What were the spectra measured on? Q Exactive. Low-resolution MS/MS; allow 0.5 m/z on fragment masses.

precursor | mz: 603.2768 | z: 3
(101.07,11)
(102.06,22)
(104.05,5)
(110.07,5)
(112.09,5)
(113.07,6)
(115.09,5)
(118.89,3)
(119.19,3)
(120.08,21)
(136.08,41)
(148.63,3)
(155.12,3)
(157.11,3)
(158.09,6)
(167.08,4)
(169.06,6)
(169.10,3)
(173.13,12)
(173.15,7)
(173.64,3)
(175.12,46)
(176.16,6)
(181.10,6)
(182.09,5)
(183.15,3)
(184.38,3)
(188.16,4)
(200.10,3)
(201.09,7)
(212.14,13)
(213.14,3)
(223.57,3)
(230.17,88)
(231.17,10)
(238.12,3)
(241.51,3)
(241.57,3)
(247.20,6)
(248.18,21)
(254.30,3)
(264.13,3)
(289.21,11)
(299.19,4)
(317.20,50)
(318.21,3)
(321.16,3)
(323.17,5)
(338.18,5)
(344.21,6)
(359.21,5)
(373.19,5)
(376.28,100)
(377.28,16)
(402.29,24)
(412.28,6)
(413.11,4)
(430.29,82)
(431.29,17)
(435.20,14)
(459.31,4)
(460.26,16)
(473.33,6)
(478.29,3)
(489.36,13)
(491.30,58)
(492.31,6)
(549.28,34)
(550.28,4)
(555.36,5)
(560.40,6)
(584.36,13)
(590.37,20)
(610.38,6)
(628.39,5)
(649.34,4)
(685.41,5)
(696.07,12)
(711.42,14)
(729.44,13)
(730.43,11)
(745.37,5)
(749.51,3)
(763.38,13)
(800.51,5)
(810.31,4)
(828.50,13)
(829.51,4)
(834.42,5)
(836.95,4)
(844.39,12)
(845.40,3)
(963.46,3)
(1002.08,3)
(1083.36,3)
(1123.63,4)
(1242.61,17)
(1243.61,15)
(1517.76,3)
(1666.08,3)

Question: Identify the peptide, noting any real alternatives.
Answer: (+229.16)-FIS(+79.97)S(+79.97)RVAS(+79.97)DK(+229.16), probability 0.99

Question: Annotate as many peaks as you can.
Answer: 376.28 is y1 | 491.30 is y2 | 729.44 is y4 | 828.50 is y5 | 560.40 is y3-H3PO4 | 711.42 is y4-H2O | 963.46 is b5-NH3 | 610.38 is b8-H3PO4++ | 120.08 is imm(F) | 492.31 is y2 isotope | 829.51 is y5 isotope

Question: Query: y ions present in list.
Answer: y1, y2, y4 and y5.

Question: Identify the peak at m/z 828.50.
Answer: Ion: y5. m/z: 828.50. Corresponds to the last 5 residues (VASDK), charge 1+.